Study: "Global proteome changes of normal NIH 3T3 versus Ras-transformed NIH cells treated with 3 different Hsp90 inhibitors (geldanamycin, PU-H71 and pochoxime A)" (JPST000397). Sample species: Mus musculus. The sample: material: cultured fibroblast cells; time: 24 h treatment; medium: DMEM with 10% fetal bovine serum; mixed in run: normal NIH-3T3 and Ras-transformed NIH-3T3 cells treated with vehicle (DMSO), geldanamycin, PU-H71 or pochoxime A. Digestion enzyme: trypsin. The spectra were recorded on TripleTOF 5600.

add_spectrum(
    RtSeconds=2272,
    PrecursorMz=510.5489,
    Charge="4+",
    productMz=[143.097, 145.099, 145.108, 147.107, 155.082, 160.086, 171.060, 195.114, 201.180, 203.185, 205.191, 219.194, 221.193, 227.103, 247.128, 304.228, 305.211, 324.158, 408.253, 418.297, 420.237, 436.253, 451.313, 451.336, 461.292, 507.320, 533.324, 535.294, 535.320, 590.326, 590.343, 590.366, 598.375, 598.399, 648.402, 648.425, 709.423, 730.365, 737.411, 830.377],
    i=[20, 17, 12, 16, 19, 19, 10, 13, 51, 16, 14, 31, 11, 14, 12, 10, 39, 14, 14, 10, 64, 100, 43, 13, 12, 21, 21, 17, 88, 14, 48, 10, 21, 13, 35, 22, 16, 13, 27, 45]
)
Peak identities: 451.313: y1 +K(itraq8); 598.375: y2 +F; 436.253: b1 +(itraq8)-M; 535.320: b2 +V; 648.402: b3 +I; 709.423: y3-NH3; 408.253: a1; 507.320: a2; 305.211: intact tag
Rank 1: (itraq8)-MVIITGPPEAQFK(itraq8)
Posterior probability: 0.90
Chemical formula: C80[13C]14H155N21[15N]2O24S | Matched intensity: 38% | Measured neutral mass: 2038.166 Da